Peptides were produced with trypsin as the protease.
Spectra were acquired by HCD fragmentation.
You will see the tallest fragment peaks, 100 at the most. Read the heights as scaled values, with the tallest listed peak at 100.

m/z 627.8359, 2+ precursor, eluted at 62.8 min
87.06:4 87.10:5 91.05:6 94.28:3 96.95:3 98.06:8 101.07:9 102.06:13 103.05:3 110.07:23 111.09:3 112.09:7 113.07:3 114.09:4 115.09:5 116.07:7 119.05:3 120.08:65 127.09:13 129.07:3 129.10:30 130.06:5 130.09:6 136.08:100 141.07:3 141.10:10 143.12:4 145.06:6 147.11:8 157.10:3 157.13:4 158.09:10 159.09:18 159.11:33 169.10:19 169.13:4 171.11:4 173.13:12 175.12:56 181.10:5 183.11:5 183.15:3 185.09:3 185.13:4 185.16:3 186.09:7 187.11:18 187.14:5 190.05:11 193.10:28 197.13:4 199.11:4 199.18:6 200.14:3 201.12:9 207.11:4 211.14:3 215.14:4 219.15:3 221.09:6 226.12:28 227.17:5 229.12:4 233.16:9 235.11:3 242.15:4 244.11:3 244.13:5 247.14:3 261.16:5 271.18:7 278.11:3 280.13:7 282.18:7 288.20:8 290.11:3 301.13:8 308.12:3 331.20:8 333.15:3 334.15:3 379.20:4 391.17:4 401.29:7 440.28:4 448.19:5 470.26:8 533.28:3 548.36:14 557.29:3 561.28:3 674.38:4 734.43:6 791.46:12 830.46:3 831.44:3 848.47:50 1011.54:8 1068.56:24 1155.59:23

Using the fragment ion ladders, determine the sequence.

The neutral mass of the precursor (m/z 627.8359, 2+) is 1253.657 Da.

Beginning at water plus a proton (19.018), read the y ions from the C-terminus:
y1 175.12: +156.10 = R
y2 288.20: +113.08 = L/I
y3 401.29: +113.09 = L/I
y4 548.36: +147.07 = F
y5 734.43: +186.07 = W
y6 791.46: +57.03 = G
y7 848.47: +57.01 = G
y8 1011.54: +163.07 = Y
y9 1068.56: +57.02 = G
y10 1155.59: +87.03 = S
What is left from the last y ion to MH+: 99.07 = V

b ladder (N-terminus first), start = proton (1.007):
b2 187.11: +186.10 = possibly S + V
b3 244.13: +57.02 = G

The matched peptide is VSGYGGWFLLR, calculated mass 1253.656 Da. The steps do not tell L from I, so the letters chosen there are not shown by the ladders.

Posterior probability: 99%
Fragment assignments: 112.09: immonium R-NH3 | 120.08: immonium F | 136.08: immonium Y | 145.06: int(SG) | 158.09: y1-NH3 | 159.09: immonium W | 159.11: a2 | 169.10: b2-H2O | 175.12: y1 | 187.11: b2 | 193.10: int(GY-CO) | 199.18: int(LL-CO) | 221.09: int(GY) | 226.12: b3-H2O | 227.17: int(LL) | 233.16: int(FL-CO) | 244.11: int(GW) | 244.13: b3 | 261.16: int(FL) | 271.18: y2-NH3 | 278.11: int(GYG) | 288.20: y2 | 290.11: int(SGY-H2O) | 301.13: int(GGW) | 308.12: int(SGY) | 334.15: int(WF) | 391.17: int(GWF) | 401.29: y3 | 448.19: int(GGWF) | 548.36: y4 | 734.43: y5 | 791.46: y6 | 831.44: y7-NH3 | 848.47: y7 | 1011.54: y8 | 1068.56: y9 | 1155.59: y10